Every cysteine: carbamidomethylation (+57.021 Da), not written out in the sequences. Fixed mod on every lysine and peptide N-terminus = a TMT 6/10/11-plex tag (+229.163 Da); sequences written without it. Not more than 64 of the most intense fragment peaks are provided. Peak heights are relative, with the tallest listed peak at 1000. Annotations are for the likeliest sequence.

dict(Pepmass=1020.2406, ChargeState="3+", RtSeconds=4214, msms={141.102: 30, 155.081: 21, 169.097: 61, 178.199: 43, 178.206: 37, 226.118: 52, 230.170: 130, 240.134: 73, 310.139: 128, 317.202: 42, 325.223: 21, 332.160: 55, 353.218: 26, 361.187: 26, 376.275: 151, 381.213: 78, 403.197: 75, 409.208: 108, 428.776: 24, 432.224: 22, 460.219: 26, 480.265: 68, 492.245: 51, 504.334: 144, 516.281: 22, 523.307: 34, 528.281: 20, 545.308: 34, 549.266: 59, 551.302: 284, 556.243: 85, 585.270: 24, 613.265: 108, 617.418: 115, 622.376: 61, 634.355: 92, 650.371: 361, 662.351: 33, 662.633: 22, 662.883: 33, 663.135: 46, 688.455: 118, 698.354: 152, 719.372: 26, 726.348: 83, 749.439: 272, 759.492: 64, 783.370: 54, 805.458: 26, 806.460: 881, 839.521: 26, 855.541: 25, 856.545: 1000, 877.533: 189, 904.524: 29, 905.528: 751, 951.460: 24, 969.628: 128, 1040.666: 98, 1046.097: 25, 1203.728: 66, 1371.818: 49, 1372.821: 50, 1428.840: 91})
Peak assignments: y1 +K = 376.275, y2 +Q = 504.334, y3 +L = 617.418, y4 +A = 688.455, y5 +A = 759.492, y6 +P = 856.545, y6++ = 428.776, y7 +I = 969.628, y8 +A = 1040.666, y9 +Y = 1203.728, y11 +PA = 1371.818, y12 +G = 1428.840, b1 +S = 317.202, b2 +Y = 480.265, b3 +A = 551.302, b4 +V = 650.371, b5 +V = 749.439, b6 +G = 806.460, b7 +V = 905.528, y6-NH3 = 839.521, a3 = 523.307, a4 = 622.376, a7 = 877.533, int(PA-CO) = 141.102, int(GP) = 155.081, int(PA) = 169.097, int(GPA) = 226.118, int(PAA) = 240.134, int(PPD) = 310.139, int(PAY) = 332.160, int(VGVP) = 353.218, int(PAYA) = 403.197, int(VPPD) = 409.208, int(PAYAI) = 516.281, int(PPDVM[+15.9949]) = 556.243, int(PPDVM[+15.9949]G) = 613.265, cleaved tag = 230.170, y11 isotope = 1372.821
Proposed peptide: SYAVVGVPPDVM[+15.9949]GIGPAYAIPAALQK [confident]
PTMs: oxidation on M12 | Molecular formula: C136[13C]8H230N30[15N]2O38S | Precursor mass error: +0.7 ppm | Cleavages seen: 18 of 25 | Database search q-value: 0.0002 | Observed mass: 3057.700 Da

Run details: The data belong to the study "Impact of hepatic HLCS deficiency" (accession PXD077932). The sample was sourced from Mus musculus. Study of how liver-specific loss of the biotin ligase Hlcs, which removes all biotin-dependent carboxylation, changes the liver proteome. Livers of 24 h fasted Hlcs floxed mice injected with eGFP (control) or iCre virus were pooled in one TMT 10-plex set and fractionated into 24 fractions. Conditions of this sample: run type: fraction series; material: liver; genotype: Hlcs floxed; time: 24 h fasted; tmt mix: eGFP-injected control and iCre-injected Hlcs liver knockout; fraction: 11. The proteins were cleaved with trypsin. Which instrument and fragmentation? Orbitrap Fusion Lumos and HCD.